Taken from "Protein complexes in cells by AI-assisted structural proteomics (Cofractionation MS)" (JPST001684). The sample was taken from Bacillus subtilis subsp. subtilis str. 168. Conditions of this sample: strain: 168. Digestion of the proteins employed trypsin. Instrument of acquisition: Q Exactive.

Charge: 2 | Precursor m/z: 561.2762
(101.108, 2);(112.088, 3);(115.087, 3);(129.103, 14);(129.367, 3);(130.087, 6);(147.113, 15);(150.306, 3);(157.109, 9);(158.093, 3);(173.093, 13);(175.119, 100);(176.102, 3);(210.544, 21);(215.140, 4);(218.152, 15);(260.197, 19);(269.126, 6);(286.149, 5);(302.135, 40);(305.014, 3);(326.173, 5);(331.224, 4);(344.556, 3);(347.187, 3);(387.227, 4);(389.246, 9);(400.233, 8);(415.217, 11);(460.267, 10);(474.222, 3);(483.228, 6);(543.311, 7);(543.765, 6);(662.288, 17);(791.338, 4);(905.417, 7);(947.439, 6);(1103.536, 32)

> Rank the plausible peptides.
  ERFNDERR (0.90)

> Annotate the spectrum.
  112.088 immonium R-NH3
  157.109 y1-H2O
  158.093 y1-NH3
  175.119 y1
  269.126 b2-NH3
  286.149 b2
  331.224 y2
  415.217 b3-H2O
  460.267 y3
  474.222 b7++
  662.288 b5
  791.338 b6
  947.439 b7

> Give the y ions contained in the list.
y1, y2 and y3.

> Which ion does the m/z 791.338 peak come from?
The peak at m/z 791.338 is assigned to b6, which represents the first 6 residues (ERFNDE), charge 1+.

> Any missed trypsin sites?
No cut occurred after R2 and R7, so the count is 2.